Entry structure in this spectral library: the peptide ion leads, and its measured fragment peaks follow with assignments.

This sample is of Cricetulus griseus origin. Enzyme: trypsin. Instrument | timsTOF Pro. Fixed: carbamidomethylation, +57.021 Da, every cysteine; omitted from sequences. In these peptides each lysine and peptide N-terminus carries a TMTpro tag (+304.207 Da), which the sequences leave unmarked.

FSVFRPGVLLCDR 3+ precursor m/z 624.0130
120.080 999 imm F
155.083 629
185.060 51
193.117 41
213.121 35
217.124 28
223.167 95
226.153 67
227.130 90
229.136 116
231.122 124
235.108 28
237.135 130
253.232 690
254.153 29
257.254 905
259.260 914
263.273 874
265.282 731
287.149 111
299.179 77
313.197 100
315.171 204
317.201 265
349.223 216
351.199 80
353.192 65
355.178 55
373.191 42
383.217 52
389.242 48
440.276 30
452.298 33
539.320 53 b2
546.233 31 y4-NH3
563.258 61 y4
602.381 30
604.360 90
638.380 31 b3
654.399 29 b9++
666.395 27
670.397 28
676.345 54 y5
715.446 30
786.458 29
802.483 27
832.436 71 y7
837.510 28
838.494 27
848.943 31
894.449 42
912.462 32 y8-NH3
929.486 319 y8
1194.687 40 b8
1279.774 43
1392.876 30
1420.816 55
1697.881 61
1701.888 37
1708.895 250
1712.906 275
1714.919 479
1743.938 56
1870.031 256 prec
Confidence: firm, 99%

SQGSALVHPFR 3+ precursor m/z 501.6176
103.056 52
110.072 999 imm H
117.068 51
120.080 551 imm F
121.079 73
158.094 131 y1-NH3
169.069 106
175.119 194 y1
176.100 43
190.097 89
225.159 51
229.154 124
231.129 81
235.131 21
237.130 79
251.246 934
253.244 717
257.256 939
259.262 876
261.267 797
265.284 995
279.137 73
281.132 74
287.147 86
299.186 56
305.164 49 y2-NH3
322.184 25 y2
327.236 44
364.176 31
364.253 22 a1
365.158 48
374.232 30
391.265 50
392.243 78 b1
402.211 98 y3-NH3
409.276 44
412.205 59
419.240 185 y3
433.247 64
435.250 23
439.212 22
442.251 37
489.259 21
503.245 27
520.299 90 b2
550.275 21
556.297 105 y4
559.307 26 b3-H2O
576.353 22
577.322 164 b3
580.301 26
618.349 34
636.361 60 a4
646.346 70 b4-H2O
655.368 127 y5
664.357 298 b4
689.367 28
707.401 125 a5
717.379 67 b5-H2O
735.393 117 b5
768.454 42 y6
784.457 22
926.515 34 y8
1046.560 52
Confidence: firm, 99%